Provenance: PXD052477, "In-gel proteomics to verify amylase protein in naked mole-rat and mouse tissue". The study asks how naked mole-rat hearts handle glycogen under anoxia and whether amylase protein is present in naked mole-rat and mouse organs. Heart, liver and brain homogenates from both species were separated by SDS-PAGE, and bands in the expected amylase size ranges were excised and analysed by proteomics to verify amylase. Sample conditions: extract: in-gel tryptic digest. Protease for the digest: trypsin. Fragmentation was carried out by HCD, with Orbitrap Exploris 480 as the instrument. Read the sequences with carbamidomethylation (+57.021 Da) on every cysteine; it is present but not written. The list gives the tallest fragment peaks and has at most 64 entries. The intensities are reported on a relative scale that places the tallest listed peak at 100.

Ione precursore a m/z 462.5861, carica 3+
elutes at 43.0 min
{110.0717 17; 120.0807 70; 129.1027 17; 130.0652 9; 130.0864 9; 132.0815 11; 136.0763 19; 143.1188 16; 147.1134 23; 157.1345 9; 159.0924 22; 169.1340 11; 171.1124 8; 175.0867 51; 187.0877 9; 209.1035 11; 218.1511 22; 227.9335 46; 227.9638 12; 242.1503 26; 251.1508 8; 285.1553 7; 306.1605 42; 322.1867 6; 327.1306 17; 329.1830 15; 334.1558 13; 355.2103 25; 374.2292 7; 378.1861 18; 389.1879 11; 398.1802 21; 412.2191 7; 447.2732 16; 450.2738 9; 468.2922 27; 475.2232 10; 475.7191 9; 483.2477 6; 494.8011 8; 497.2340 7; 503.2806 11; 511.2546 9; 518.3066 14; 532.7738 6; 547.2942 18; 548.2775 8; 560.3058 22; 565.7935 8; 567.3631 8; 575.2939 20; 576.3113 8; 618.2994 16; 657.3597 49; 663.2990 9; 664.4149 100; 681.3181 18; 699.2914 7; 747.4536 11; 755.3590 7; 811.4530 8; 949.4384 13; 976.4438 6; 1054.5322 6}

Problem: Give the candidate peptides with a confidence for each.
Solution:
1. FWAGLM[Oxidation]PVLHAK [confident]

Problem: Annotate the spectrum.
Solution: 110.07 is immonium H, 120.08 is immonium F, 129.10 is y1-H2O, 130.09 is y1-NH3, 147.11 is y1, 159.09 is immonium W, 218.15 is y2, 242.15 is int(AGL), 306.16 is a2, 322.19 is int(LHA), 334.16 is b2, 355.21 is y3, 389.19 is int(AGLM[Oxidation]), 447.27 is int(PVLH), 468.29 is y4, 518.31 is int(PVLHA), 567.36 is y5, 575.29 is b5, 664.41 is y6, 747.45 is y7-CH4SO, 811.45 is y7